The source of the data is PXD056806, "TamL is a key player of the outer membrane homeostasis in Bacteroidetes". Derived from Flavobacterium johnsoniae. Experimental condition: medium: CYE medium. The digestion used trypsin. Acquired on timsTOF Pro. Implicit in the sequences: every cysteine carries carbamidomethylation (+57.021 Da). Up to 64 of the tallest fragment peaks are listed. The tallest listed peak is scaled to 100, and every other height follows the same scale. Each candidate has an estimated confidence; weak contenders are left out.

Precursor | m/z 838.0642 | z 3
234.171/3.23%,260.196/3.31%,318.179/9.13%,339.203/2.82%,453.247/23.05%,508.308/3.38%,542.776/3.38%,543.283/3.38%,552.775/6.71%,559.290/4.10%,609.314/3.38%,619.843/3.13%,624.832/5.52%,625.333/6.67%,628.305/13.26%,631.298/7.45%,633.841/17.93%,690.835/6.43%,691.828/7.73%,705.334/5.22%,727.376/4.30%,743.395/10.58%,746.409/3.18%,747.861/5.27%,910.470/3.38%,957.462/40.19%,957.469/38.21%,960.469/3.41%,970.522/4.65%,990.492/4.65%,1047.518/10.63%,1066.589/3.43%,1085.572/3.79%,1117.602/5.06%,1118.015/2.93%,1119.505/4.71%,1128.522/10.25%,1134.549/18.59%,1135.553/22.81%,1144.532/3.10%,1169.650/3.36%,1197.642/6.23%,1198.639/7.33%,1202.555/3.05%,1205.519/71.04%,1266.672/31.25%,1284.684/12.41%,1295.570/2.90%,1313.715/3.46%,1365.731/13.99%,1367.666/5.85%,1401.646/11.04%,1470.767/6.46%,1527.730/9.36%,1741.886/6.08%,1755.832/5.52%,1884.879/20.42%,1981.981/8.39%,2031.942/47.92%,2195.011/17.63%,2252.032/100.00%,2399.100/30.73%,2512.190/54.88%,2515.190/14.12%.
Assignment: LFGYFENFKDFFPNENNELK
Posterior probability: 0.99
Formula: C120H162N26O34
Calculated mass: 2511.1747 Da
Mass error: -1.6 ppm
Organism: Flavobacterium johnsoniae
Order not shown by the fragments: N7-F8, K9-D10, P13-E18, L19-K20
Fragment annotation:
m/z 260.20: y2
m/z 318.18: b3
m/z 552.78: y9^2+
m/z 628.31: b5
m/z 631.30: b10^2+
m/z 747.86: y12^2+
m/z 957.46: y8
m/z 1755.83: y14
m/z 1884.88: y15
m/z 2031.94: y16
m/z 2195.01: y17
m/z 2252.03: y18
m/z 2399.10: y19
m/z 2512.19: precursor